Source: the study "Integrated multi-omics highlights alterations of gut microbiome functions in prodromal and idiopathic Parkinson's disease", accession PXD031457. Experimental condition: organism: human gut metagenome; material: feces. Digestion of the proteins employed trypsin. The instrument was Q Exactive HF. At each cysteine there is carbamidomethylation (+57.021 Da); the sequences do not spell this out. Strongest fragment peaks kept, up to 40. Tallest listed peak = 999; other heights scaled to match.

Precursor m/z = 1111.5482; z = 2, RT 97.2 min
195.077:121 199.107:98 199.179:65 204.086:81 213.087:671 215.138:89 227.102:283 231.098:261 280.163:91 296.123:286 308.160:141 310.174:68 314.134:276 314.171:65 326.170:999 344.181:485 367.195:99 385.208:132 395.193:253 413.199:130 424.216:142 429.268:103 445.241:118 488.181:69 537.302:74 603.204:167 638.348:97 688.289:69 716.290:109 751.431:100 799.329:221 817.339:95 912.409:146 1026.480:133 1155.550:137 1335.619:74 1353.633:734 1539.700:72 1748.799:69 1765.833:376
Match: ETLIPESVPTECDLTINYK [confident, 99%]
Modified residues: only the fixed ones
Calculated monoisotopic mass: 2221.0824 Da
Precursor mass error: -0.3 ppm
Intensity explained: 78%
Bond coverage: 11 of 18
Precursor neutral mass: 2221.082 Da
Assignments: 199.107 [int(PT)]; 213.087 [b2-H2O]; 215.138 [int(TL)]; 227.102 [int(PE)]; 231.098 [b2]; 296.123 [int(PES-H2O)]; 310.174 [y2]; 314.134 [int(PES)]; 326.170 [b3-H2O]; 344.181 [b3]; 385.208 [int(SVPT)]; 413.199 [int(PESV)]; 424.216 [y3]; 488.181 [int(PTEC)]; 537.302 [y4]; 603.204 [int(PTECD)]; 638.348 [y5]; 716.290 [int(PTECDL)]; 751.431 [y6]; 1026.480 [y8]; 1155.550 [y9]; 1335.619 [y11-H2O]; 1353.633 [y11]; 1748.799 [y15-NH3]; 1765.833 [y15]